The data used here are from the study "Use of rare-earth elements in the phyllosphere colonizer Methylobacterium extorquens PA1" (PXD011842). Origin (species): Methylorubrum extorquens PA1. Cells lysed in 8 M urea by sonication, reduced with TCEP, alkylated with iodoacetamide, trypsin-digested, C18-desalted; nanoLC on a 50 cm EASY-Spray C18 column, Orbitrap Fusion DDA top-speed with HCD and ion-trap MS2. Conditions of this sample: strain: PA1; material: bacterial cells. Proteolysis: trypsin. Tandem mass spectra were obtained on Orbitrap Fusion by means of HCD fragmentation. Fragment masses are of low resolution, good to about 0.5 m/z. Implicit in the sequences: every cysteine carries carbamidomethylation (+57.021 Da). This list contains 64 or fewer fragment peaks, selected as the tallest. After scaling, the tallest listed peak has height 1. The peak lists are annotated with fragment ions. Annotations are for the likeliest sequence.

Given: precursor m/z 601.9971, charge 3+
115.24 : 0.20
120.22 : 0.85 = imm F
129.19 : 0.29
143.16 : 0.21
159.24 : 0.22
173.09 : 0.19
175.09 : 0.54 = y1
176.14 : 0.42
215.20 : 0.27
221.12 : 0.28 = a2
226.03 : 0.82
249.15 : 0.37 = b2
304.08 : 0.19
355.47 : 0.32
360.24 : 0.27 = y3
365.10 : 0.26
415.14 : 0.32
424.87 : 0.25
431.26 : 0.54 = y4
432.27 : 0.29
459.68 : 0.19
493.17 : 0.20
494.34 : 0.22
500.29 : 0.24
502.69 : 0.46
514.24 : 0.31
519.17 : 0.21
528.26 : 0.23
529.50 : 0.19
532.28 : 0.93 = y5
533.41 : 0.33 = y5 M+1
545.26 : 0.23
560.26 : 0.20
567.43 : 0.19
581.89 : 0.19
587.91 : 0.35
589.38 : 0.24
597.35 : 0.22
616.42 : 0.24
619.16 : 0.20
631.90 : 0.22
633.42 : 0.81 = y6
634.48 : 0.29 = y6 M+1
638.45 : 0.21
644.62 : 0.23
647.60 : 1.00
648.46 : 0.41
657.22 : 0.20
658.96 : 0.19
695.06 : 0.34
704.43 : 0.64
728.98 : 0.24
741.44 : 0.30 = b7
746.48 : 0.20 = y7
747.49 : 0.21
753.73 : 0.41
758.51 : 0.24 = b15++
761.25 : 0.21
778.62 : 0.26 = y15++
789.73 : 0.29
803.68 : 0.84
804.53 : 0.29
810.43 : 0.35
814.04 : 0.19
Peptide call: FTPQPGIFLGLTTAANR
Confidence: 99%
Error: +0.9 ppm | Matched intensity: 29% | Taxon: Methylorubrum extorquens | Residues whose order the peaks leave open: F1-T2, P3-I7, F8-G10